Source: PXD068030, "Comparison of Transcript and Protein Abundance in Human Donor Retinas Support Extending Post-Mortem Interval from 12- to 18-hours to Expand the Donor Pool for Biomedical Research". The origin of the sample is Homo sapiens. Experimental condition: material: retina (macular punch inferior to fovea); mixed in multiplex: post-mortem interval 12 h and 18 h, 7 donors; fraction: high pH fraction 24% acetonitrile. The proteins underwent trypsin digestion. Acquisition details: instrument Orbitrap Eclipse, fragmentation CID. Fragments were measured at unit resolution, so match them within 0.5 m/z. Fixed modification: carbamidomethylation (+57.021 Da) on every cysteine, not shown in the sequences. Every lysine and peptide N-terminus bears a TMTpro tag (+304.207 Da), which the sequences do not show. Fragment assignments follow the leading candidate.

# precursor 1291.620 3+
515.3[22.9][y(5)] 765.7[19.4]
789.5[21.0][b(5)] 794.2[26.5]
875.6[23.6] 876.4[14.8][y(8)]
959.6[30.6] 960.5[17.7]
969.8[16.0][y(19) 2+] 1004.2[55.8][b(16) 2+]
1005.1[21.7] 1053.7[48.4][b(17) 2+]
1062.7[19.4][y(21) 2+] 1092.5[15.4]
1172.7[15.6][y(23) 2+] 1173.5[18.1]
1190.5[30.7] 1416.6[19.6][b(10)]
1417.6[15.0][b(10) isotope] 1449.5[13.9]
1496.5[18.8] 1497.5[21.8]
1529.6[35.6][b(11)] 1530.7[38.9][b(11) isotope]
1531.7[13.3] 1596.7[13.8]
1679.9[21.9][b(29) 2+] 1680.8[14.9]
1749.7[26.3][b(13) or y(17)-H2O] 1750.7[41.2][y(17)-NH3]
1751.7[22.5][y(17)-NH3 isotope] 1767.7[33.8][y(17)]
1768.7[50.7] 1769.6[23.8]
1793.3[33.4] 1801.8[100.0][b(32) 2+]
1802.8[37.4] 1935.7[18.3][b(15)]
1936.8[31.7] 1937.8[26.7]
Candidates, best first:
1. TAQAIFDDSYLGYSVAVGDFN[Deamidated]GDGIDDFVSGVPR | uncertain
Neutral mass: 3871.838 Da